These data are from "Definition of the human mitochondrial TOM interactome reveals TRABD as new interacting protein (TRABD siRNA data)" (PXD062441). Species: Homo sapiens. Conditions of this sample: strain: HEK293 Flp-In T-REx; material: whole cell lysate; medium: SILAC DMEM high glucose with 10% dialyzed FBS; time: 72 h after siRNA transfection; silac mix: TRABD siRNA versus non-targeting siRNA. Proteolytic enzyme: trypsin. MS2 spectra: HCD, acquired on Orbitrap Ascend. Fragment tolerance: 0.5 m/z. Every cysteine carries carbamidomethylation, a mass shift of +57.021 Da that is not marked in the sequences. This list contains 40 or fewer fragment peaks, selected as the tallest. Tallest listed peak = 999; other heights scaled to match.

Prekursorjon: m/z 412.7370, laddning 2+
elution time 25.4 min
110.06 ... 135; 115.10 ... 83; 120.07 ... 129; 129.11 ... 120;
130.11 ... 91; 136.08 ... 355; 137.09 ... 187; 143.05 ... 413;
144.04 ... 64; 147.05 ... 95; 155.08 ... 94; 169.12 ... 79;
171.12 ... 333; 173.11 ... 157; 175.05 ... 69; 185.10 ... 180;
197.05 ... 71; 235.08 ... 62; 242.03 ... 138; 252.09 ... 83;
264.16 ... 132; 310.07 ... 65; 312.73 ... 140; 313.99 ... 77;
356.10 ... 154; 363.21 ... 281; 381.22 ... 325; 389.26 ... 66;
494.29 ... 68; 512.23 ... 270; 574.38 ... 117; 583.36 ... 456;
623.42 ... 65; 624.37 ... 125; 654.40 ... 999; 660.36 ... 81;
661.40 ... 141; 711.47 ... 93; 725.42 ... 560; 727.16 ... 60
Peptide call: VAAAMPVR(+10.01) - confident, 99%
Modifications: a heavy SILAC label on R8 | Chemical formula: C29[13C]6H63N7[15N]4O9S | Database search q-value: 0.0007 | Source protein: SNW domain-containing protein 1 (SNW1, Q13573) | Order not fixed by the main ion series: P6-V7
Annotated peaks:
a2: 143.05
b2: 171.12
y1: 185.10
b3: 242.03
y3-H2O or y7²⁺: 363.21
y3: 381.22
y4-H2O: 494.29
y4: 512.23
y5: 583.36
y6: 654.40
y7: 725.42